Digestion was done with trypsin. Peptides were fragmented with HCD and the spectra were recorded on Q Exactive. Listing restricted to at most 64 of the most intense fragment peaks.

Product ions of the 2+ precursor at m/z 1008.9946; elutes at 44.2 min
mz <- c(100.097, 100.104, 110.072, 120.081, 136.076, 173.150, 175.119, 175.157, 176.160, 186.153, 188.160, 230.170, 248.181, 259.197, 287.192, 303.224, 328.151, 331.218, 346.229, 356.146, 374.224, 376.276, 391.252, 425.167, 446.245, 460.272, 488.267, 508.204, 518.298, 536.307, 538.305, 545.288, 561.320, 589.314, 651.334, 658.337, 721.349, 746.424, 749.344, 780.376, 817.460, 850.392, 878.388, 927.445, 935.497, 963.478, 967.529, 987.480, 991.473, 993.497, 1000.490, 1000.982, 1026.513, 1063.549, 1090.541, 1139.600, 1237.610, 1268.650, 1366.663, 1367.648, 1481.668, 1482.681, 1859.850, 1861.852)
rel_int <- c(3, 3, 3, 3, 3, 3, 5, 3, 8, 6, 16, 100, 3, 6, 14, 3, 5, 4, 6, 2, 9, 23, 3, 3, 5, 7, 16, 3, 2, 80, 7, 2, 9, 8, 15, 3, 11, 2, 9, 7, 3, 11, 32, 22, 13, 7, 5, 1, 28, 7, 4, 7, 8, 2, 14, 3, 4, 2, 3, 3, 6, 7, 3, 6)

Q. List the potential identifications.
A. [+229.1629]-GSNTC[+57.0215]ELVFEDC[+57.0215]K[+229.1629], 99%

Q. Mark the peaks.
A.
mz,ion
376.276,y(1)
536.307,y(2)
651.334,y(3)
780.376,y(4)
927.445,y(5)
1026.513,y(6)
1139.600,y(7)
1268.650,y(8)
287.192,b(1)
374.224,b(2)
488.267,b(3)
589.314,b(4)
749.344,b(5)
878.388,b(6)
991.473,b(7)
1090.541,b(8)
1237.610,b(9)
1366.663,b(10)
1481.668,b(11)
518.298,y(2)-H2O
259.197,a(1)
346.229,a(2)
460.272,a(3)
561.320,a(4)
721.349,a(5)
850.392,a(6)
963.478,a(7)
120.081,immonium F
230.170,tag ion
1482.681,b(11) isotope

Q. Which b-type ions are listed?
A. b1, b2, b3, b4, b5, b6, b7, b8, b9, b10 and b11.

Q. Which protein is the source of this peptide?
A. Isovaleryl-CoA dehydrogenase, mitochondrial (Ivd, Q9JHI5), residues 248 to 260.